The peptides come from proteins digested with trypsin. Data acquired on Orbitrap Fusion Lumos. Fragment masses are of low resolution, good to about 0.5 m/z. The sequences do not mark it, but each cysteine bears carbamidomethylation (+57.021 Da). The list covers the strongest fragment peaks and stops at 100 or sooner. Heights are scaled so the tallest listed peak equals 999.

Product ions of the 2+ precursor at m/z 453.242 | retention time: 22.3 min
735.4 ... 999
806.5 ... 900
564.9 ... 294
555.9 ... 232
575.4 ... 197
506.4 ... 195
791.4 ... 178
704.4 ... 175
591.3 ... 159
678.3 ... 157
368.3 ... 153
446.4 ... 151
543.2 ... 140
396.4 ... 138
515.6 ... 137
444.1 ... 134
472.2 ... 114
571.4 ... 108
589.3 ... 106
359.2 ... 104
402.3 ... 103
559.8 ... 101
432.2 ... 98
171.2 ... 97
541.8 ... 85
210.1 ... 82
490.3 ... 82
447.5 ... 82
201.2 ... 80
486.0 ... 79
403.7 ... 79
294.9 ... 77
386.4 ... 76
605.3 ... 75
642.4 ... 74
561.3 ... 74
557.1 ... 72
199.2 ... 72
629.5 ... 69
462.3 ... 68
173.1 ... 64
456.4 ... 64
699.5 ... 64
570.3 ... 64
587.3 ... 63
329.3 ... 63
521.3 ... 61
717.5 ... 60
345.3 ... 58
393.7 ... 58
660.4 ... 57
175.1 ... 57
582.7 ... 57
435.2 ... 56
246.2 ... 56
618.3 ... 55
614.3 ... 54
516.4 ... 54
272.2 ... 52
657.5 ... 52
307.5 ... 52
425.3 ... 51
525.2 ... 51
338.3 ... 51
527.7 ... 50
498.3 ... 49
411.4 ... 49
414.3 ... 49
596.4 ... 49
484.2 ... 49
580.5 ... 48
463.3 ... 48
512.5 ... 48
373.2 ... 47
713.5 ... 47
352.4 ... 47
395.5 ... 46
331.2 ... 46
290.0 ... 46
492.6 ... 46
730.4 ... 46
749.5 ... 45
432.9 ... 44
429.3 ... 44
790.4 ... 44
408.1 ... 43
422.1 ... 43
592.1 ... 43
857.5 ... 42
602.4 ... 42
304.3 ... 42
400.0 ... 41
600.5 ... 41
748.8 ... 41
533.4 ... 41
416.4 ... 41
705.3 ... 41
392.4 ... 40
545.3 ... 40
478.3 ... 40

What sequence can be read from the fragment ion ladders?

The 2+ precursor at m/z 453.242 corresponds to a neutral mass of 904.469 Da.

We read the y series from the C-terminus, starting from water plus a proton (19.018):
y2 246.2: +227.2 = perhaps A + R, or K/Q + V, or L/I + N (order unknown)
y3 345.3: +99.1 = V
y4 446.4: +101.1 = T
y5 575.4: +129.0 = E
y6 735.4: +160.0 = C(+57.02)
y7 806.5: +71.1 = A
Final y -> MH+: 99.0 = V

b-ion series, N-terminus onward, starting at 1.007 (a proton):
b2 171.2: +170.2 = perhaps A + V, or G + L/I (order unknown)
b3 331.2: +160.0 = C(+57.02)
b5 561.3: +230.1 = perhaps D + D, or E + T, or M + V (order unknown)
b6 660.4: +99.1 = V
Last b ion to whole peptide (MH+, less water): 227.1 = perhaps A + R, or K/Q + V, or L/I + N (order unknown)

That gives VACETV(227.2 Da); these steps do not settle the rest.

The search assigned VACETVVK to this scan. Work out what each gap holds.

VK accounts for the 227.2 gap (calc. 227.163).
The whole peptide comes to 904.469 Da, against 904.469 measured.

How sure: 98%
Fragment annotation:
171.2: b_2+
246.2: y_2+
331.2: b_3+
345.3: y_3+
368.3: y_6++
444.1: prec-H2O++
446.4: y_4+
543.2: b_5-H2O+
561.3: b_5+
575.4: y_5+
642.4: b_6-H2O+
660.4: b_6+
735.4: y_6+
806.5: y_7+